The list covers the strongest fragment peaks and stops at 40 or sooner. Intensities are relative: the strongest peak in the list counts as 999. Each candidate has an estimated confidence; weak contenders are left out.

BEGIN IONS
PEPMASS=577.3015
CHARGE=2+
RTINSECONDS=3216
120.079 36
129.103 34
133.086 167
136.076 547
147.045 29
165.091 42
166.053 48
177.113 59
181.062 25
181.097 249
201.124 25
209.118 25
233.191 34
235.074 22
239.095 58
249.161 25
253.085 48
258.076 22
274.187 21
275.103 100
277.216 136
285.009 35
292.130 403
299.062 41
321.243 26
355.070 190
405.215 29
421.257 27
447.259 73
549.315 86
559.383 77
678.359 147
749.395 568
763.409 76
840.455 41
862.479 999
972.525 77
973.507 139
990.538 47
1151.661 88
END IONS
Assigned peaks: y2 at 274.187, y3 at 421.257, y4 at 549.315, y5 at 678.359, y6 at 749.395, y7 at 862.479, y8 at 990.538, b2 at 292.130, b3 at 405.215, y8-H2O at 972.525, y8-NH3 at 973.507, b2-NH3 at 275.103, Imm-Y at 136.076
Likeliest peptide: YQIAEQFRV, 99%
Modifications: none | Formula: C53H80N14O15 | Theoretical neutral mass: 1152.5928 Da | Intensity explained: 65% | Bonds covered: 7 of 8 | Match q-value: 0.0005 | Organism: Homo sapiens

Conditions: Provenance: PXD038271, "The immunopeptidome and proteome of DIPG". The analysed material came from Homo sapiens. Cell pellets lysed in IGEPAL buffer; serial immunoaffinity capture (BB7.2 then W6/32); acid elution, 5 kDa filter, C18 desalting, iRT spike; nanoLC-MS/MS on Q Exactive Plus, DDA, HCD. The sample: strain: SU-DIPG35; material: cultured cells; health: diffuse intrinsic pontine glioma; medium: tumor stem medium; extract: HLA-A2 peptide pull-down (BB7.2); method: Q Exactive Plus, nanoLC-MS/MS DDA. Prep note: protease digestion skipped.